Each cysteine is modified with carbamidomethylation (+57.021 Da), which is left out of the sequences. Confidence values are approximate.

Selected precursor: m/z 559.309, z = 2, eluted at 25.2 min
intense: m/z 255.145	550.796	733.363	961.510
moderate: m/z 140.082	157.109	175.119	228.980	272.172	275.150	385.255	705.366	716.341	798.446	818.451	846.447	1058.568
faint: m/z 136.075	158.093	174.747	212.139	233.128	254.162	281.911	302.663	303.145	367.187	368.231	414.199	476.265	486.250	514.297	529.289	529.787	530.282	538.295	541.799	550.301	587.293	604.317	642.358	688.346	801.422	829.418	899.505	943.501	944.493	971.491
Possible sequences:
- RYGVQELPR: 99%
Modified residues: none
Chemical formula: C49H80N16O14
Calculated mass: 1116.6040 Da
Share of listed intensity explained: 86%
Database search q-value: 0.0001
Measured neutral mass: 1116.603 Da
Residues the ladder does not order: G3-V4
Assignments: 136.075 imm. Y, 157.109 y1-H2O, 158.093 y1-NH3, 175.119 y1, 254.162 y2-H2O, 255.145 y2-NH3, 272.172 y2, 302.663 b5^2, 303.145 b2-NH3, 367.187 b6^2, 368.231 y3-NH3, 385.255 y3, 414.199 int. GVQE, 476.265 b4, 514.297 y4, 550.301 p-H2O^2, 550.796 p-NH3^2, 587.293 b5-NH3, 604.317 b5, 642.358 y5, 705.366 a6, 716.341 b6-NH3, 733.363 b6, 798.446 y7, 818.451 a7, 829.418 b7-NH3, 846.447 b7, 943.501 b8, 944.493 y8-NH3, 961.510 y8

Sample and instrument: The sample: organism: Metallosphaera javensis; material: whole cells; treatment: none (host monoculture). Digest: trypsin. Fragmentation was carried out by HCD, with Orbitrap Exploris 480 as the instrument.